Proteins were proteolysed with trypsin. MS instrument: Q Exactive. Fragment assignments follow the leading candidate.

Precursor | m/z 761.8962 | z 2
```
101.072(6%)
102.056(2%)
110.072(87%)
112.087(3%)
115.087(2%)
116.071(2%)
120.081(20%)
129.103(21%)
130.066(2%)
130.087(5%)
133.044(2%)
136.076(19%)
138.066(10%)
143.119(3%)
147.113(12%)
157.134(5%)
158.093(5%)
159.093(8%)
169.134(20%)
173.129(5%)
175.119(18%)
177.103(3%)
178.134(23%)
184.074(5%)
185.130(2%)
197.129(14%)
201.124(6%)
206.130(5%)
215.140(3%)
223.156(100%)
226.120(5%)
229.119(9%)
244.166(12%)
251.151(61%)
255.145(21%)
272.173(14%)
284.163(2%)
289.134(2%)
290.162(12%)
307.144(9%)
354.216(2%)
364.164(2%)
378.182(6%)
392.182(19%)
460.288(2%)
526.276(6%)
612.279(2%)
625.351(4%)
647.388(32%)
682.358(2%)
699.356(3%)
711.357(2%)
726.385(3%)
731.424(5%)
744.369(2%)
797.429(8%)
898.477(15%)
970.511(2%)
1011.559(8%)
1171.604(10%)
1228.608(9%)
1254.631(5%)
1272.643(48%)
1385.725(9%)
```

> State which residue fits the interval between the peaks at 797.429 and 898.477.
The distance between the peaks is 101.048, which fits the residue mass of threonine (T), 101.048.

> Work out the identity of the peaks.
y(1)	175.12
y(4)	526.28
y(5)	625.35
y(6)	726.39
y(7)	797.43
y(8)	898.48
y(9)	1011.56
y(10)	1171.60
y(11)	1272.64
y(12)	1385.73
b(2)	251.15
y(1)-NH3	158.09
y(11)-H2O	1254.63
a(2)	223.16
internal-TV-CO	173.13
internal-IT-H2O	197.13
internal-TV	201.12
internal-IT	215.14
immonium H	110.07
immonium R-NH3	112.09
immonium F	120.08
immonium C(cam)	133.04

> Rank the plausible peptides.
* HITC[Carbamidomethyl]LTATVFFGR [0.99]

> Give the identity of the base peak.
m/z 223.156, ion a(2), the first 2 residues (HI), charge 1+, minus CO.

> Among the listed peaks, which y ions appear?
y1, y4, y5, y6, y7, y8, y9, y10, y11 and y12.